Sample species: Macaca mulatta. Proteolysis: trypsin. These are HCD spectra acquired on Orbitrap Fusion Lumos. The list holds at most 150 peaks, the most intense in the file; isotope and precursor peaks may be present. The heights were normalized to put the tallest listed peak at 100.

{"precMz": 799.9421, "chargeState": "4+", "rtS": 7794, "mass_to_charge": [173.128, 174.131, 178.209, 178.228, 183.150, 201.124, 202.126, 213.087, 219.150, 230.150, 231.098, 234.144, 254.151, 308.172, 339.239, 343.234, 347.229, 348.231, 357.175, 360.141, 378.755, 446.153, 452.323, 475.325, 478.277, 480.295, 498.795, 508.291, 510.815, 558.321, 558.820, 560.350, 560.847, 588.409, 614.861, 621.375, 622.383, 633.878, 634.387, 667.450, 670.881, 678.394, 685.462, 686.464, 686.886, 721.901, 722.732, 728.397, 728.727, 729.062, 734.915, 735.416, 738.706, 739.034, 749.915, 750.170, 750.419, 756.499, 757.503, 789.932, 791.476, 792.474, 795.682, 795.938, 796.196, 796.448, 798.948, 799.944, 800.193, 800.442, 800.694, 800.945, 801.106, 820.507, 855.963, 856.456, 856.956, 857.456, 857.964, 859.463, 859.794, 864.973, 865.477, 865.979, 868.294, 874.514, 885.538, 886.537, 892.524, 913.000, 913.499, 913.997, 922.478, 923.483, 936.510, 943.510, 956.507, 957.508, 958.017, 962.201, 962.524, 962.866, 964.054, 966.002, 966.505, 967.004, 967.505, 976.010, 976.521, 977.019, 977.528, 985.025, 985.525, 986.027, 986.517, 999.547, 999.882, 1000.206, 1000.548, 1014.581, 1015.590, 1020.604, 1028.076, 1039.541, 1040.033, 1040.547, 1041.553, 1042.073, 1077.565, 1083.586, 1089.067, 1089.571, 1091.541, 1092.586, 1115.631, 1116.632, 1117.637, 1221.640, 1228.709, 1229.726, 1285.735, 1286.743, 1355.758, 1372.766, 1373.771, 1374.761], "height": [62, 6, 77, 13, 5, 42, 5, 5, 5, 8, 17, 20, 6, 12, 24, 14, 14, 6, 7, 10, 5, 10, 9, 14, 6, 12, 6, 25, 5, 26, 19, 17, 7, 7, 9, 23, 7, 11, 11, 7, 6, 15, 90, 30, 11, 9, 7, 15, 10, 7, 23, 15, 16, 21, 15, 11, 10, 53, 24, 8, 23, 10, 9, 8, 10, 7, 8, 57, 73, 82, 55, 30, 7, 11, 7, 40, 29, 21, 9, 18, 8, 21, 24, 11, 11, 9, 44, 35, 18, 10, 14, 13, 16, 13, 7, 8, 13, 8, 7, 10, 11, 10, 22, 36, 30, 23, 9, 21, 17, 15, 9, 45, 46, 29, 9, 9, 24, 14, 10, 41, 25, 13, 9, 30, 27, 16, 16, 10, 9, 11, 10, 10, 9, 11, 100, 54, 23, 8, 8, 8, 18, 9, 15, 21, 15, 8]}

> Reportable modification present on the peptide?
Yes, the following: deamidation on N14.

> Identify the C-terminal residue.
Lysine, written K.

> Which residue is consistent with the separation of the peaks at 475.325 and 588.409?
The observed gap, 113.084, agrees with the residue mass of leucine or isoleucine (L/I), 113.084.

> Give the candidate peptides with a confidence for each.
  TVLGHLGITKVFSN[Deamidated]GADLSGITEEAPLKLSK (99%)

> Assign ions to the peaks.
1115.63 -> y10; 685.46 -> y6; 800.44 -> prec++++ iso2; 800.19 -> prec++++ iso1; 173.13 -> a2; 799.94 -> prec++++; 800.69 -> prec++++ iso3; 1116.63 -> y10 iso1; 756.50 -> y7; 985.53 -> b20++ iso1; 985.03 -> b20++; 885.54 -> y8; 201.12 -> b2; 1014.58 -> y9; 856.46 -> b17++; 966.00 -> y19++; 886.54 -> y8 iso1; 1039.54 -> y20++; 686.46 -> y6 iso1; 966.51 -> y19++ iso1; 856.96 -> b17++ iso1; 986.03 -> b20++ iso2; 558.32 -> y10++; 1015.59 -> y9 iso1; 508.29 -> b5; 339.24 -> int(PLK); 757.50 -> y7 iso1; 999.88 -> y29+++ iso1; 865.48 -> y17++ iso1; 734.92 -> b14++; 791.48 -> b8; 1117.64 -> y10 iso2; 967.00 -> y19++ iso2; 621.38 -> b6; 1372.77 -> y13; 857.46 -> b17++ iso2; 864.97 -> y17++; 976.01 -> b20-H2O++; 234.14 -> y2; 558.82 -> y10++ iso1; 1285.74 -> y12; 892.52 -> b9; 859.46 -> y25+++; 231.10 -> int(TE); 560.35 -> b11++; 922.48 -> y18++; 749.92 -> y29++++; 1355.76 -> y13-NH3; 678.39 -> b7; 728.40 -> b22+++; 1373.77 -> y13 iso1; 735.42 -> b14++ iso1; 347.23 -> y3; 913.50 -> b18++ iso1; 343.23 -> y6++; 475.33 -> y4; 956.51 -> b19++; 914.00 -> b18++ iso2; 308.17 -> int(LGH); 480.30 -> a5; 750.17 -> y29++++ iso1; 865.98 -> y17++ iso2; 633.88 -> b12++; 686.89 -> y13++; 1083.59 -> b22-NH3++; 728.73 -> b22+++ iso1; 913.00 -> b18++; 750.42 -> y29++++ iso2; 1089.07 -> y21++; 360.14 -> int(TEE); 796.20 -> prec-NH3++++ iso2; 1089.57 -> y21++ iso1; 792.47 -> b8 iso1; 967.51 -> y19++ iso3; 874.51 -> b9-H2O; 999.55 -> y29+++; 452.32 -> int(PLKL); 795.68 -> prec-NH3++++; 614.86 -> y11++; 857.96 -> b17++ iso3; 1286.74 -> y12 iso1; 1228.71 -> y11; 795.94 -> prec-NH3++++ iso1; 789.93 -> b16-H2O++; 230.15 -> int(TK); 859.79 -> y25+++ iso1; 667.45 -> y6-H2O; 560.85 -> b11++ iso1; 796.45 -> prec-NH3++++ iso3; 855.96 -> y17-H2O++; 622.38 -> b6 iso1; 729.06 -> b22+++ iso2; 357.18 -> int(GADL); 588.41 -> y5; 174.13 -> a2 iso1; 498.80 -> y9-H2O++; 348.23 -> y3 iso1; 510.82 -> b10++; 213.09 -> int(TE-H2O); 378.76 -> y7++; 202.13 -> b2 iso1